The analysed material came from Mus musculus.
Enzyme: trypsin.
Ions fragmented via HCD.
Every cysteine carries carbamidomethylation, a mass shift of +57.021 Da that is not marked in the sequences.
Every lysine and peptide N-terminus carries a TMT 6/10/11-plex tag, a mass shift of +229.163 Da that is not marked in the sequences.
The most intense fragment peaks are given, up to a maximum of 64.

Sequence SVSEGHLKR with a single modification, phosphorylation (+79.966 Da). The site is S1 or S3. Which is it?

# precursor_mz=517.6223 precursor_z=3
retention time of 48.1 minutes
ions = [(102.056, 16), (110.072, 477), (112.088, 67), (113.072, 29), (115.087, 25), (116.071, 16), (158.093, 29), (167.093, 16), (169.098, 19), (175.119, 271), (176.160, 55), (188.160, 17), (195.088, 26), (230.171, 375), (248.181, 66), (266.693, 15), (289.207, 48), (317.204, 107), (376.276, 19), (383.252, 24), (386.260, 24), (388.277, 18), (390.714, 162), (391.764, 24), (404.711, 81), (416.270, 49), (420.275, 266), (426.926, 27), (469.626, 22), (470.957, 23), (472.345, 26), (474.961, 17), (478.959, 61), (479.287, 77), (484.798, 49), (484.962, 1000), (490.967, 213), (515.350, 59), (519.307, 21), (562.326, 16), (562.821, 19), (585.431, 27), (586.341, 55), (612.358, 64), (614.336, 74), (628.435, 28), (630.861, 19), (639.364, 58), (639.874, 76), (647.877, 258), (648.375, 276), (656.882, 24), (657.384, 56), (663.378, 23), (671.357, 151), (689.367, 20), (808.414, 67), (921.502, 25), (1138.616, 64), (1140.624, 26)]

The peptide is SVS[+79.9663]EGHLKR, with the modification on S3. The evidence from b1 at 317.204 and b2 at 416.270 fits S3 and not S1.

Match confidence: 99%
Assigned peaks:
175.119: y1
266.693: y2²⁺
391.764: y4²⁺
420.275: y5²⁺
484.798: y6²⁺
317.204: b1
416.270: b2
158.093: y1-NH3
515.350: y2-NH3
628.435: y3-NH3
383.252: y4-NH3²⁺
519.307: y7-H3PO4²⁺
614.336: b4-H3PO4
671.357: b5-H3PO4
808.414: b6-H3PO4
404.711: b6-H3PO4²⁺
921.502: b7-H3PO4
289.207: a1
388.277: a2
484.962: parent-H3PO4³⁺
167.093: int. GH-CO
195.088: int. GH
102.056: Imm-E
110.072: Imm-H
112.088: Imm-R-NH3
230.171: tag ion